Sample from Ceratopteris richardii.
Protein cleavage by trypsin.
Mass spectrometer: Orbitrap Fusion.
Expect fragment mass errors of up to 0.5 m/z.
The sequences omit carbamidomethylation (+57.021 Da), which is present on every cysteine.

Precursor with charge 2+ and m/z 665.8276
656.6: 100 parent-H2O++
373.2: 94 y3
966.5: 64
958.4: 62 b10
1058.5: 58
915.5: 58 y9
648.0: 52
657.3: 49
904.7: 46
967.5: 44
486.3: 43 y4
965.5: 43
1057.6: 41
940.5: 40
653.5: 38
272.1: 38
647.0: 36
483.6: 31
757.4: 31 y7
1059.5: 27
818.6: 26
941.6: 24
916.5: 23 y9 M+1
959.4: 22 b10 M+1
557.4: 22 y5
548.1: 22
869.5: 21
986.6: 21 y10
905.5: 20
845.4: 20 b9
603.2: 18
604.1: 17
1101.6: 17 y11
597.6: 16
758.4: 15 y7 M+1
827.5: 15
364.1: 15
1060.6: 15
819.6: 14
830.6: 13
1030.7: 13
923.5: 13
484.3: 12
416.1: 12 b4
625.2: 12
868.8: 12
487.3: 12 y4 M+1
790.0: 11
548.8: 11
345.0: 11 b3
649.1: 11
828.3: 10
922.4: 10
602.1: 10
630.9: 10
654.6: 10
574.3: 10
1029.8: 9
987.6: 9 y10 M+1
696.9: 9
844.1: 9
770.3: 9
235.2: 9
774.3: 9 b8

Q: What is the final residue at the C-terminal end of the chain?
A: Lysine, written K.

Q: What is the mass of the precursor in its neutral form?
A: Evaluating 2 × (m/z − 1.00728) gives 1329.641 Da.

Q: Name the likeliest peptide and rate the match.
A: NDDAGTSLALPEK
Confidence in the match: 99%

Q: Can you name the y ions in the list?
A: y3, y4, y5, y7, y9, y10 and y11.

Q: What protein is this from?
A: ATP phosphoribosyltransferase (KP509_17G029300, A0A8T2STS9), residues 60 to 72.

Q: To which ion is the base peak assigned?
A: The peak at m/z 656.6 is assigned to parent-H2O++, which represents the whole peptide after loss of water.

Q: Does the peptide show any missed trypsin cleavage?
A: No missed sites.